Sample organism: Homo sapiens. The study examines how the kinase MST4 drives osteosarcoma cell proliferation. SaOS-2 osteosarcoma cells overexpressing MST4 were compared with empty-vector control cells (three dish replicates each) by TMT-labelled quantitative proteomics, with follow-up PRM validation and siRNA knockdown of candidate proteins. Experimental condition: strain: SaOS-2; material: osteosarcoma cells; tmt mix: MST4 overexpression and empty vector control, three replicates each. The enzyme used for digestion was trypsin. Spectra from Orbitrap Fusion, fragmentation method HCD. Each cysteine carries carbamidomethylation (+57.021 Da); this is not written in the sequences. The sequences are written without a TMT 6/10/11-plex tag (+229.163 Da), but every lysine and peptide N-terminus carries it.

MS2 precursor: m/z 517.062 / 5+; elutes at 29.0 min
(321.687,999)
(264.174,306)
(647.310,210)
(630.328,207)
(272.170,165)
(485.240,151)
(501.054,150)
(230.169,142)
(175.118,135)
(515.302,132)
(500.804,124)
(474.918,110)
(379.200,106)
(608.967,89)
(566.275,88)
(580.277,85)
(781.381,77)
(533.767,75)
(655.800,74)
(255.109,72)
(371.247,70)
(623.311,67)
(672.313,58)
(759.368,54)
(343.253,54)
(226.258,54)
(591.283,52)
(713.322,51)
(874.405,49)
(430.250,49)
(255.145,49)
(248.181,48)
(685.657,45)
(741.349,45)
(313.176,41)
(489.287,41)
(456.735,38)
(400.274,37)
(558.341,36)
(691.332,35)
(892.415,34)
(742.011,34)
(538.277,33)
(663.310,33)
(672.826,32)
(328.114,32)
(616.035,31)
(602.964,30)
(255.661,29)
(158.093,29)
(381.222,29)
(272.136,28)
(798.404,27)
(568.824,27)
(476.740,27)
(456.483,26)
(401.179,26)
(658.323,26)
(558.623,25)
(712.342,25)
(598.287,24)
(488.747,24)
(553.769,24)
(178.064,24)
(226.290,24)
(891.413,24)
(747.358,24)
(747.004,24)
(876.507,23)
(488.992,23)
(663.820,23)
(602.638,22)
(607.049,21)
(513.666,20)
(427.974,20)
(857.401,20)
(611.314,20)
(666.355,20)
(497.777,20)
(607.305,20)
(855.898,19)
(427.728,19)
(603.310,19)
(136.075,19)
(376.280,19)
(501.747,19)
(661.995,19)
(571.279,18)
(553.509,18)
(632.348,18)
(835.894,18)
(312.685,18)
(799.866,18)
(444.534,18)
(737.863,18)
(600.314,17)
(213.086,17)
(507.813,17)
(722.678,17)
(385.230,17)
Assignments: y1-NH3 158.093; y1 175.118; int PD 213.086; cleaved tag 230.169; y2-NH3 255.145; y4-NH3 2+ 255.661; y4 2+ 264.174; int DR 272.136; y2 272.170; y5-H2O 2+ 312.685; y5-NH3 2+ 313.176; y5 2+ 321.687; int PDD 328.114; b1 343.253; y6 2+ 379.200; b2 400.274; int EDR 401.179; y12 3+ 474.918; y8 2+ 485.240; b3 515.302; b12 3+ 538.277; b8 2+ 580.277; b14 3+ 608.967; y10-NH3 2+ 611.314; b4 630.328; b15 3+ 647.310; b10-H2O 2+ 663.310; int PSLRPD 666.355; b10 2+ 672.313; b16 3+ 685.657; b5 759.368; b6 874.405
Plausible peptides:
* LGDDEDREPSLRPDDDRVPR, 99%
Formula: C103[13C]4H174N33[15N]O40
Calculated mass: 2580.2731 Da
Backbone bonds with an ion: 14 of 19
From protein: Eukaryotic translation initiation factor 3 subunit A (EIF3A, Q14152)
Protein's organism: Homo sapiens
Stretches of unproven order: R7-E8, P9-S10, L11-R12, P13-D14, R17-V18